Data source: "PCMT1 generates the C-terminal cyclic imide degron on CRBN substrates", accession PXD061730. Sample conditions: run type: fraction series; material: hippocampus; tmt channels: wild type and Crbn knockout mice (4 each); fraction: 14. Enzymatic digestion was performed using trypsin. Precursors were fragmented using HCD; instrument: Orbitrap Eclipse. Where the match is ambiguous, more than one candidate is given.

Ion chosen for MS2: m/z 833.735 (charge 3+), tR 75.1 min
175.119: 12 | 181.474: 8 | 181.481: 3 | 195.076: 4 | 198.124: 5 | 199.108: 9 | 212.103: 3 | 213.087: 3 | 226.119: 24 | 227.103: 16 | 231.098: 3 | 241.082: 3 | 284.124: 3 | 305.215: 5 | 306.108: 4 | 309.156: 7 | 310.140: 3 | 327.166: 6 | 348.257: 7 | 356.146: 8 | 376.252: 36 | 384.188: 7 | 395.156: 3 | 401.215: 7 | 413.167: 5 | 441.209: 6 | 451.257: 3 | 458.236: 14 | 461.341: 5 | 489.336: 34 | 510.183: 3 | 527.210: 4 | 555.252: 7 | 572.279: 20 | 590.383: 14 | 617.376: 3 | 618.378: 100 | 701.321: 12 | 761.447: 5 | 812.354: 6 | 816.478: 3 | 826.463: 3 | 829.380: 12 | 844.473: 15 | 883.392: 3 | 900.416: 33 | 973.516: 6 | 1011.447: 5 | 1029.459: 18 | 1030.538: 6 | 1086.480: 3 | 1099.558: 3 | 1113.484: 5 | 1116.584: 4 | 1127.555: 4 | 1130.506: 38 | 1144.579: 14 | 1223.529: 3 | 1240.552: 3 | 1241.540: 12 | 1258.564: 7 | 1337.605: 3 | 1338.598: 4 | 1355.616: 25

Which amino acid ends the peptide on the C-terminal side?
Arginine, R.

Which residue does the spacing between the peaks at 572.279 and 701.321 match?
The match is glutamate (E): gap 129.042, residue mass 129.043.

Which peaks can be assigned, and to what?
175.119  y1
401.215  y3
458.236  y4
572.279  y5
701.321  y6
829.380  y7
900.416  y8
1029.459  y9
1130.506  y10
1258.564  y11
1355.616  y12
376.252  b1
489.336  b2
618.378  b3
844.473  b5
973.516  b6
1030.538  b7
1144.579  b8
384.188  y3-NH3
441.209  y4-NH3
555.252  y5-NH3
812.354  y7-NH3
883.392  y8-NH3
1011.447  y9-H2O
1113.484  y10-NH3
1240.552  y11-H2O
1241.540  y11-NH3
1337.605  y12-H2O
1338.598  y12-NH3
826.463  b5-H2O
1127.555  b8-NH3
348.257  a1
461.341  a2
590.383  a3
816.478  a5
1116.584  a8
198.124  internal PQ-CO
199.108  internal EP-CO
212.103  internal NP
213.087  internal TE-H2O
226.119  internal PQ
227.103  internal EP
231.098  internal TE
284.124  internal GPE
309.156  internal PQT-H2O
327.166  internal PQT
356.146  internal EPE
413.167  internal PEEG
527.210  internal PEEGN
305.215  cleaved tag

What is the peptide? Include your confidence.
[TMTpro]-ALEPEEGNPQTEAQENGPER
Probability correct: 99%